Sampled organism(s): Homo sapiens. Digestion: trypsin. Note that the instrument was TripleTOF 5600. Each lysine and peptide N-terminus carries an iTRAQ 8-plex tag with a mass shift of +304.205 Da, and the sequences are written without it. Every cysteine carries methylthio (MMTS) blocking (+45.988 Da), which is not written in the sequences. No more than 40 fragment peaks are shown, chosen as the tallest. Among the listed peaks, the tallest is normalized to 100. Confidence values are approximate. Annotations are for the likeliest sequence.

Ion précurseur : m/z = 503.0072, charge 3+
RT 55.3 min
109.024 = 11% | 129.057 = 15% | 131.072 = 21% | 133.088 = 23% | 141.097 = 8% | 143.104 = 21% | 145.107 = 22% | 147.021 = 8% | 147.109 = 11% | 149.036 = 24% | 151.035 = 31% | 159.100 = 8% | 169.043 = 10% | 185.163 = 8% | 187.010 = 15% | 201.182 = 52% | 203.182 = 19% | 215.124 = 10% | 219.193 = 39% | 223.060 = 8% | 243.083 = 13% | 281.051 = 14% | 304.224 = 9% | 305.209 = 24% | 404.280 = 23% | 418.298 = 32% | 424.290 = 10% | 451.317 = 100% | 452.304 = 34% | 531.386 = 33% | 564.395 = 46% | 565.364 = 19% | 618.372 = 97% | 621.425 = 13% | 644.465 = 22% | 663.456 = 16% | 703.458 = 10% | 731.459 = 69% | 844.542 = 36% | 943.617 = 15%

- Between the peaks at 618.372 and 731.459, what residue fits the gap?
  The gap equals 113.087 and corresponds to leucine or isoleucine (L/I), which has a residue mass of 113.084.

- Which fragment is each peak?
  * 451.317 = y1 +K
* 404.280 = b1 +V
* 618.372 = b3 +VD
* 731.459 = b4 +L
* 844.542 = b5 +L
* 943.617 = b6 +V
* 305.209 = whole tag

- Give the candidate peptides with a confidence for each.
  VVDLLVIK
Certainty: 0.99

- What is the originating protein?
  NADH dehydrogenase [ubiquinone] 1 alpha subcomplex subunit 6 (NDUFA6, P56556), residues 78 to 85.

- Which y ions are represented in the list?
  y1.

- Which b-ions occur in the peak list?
  b1, b3, b4, b5 and b6.

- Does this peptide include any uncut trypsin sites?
  Zero missed sites.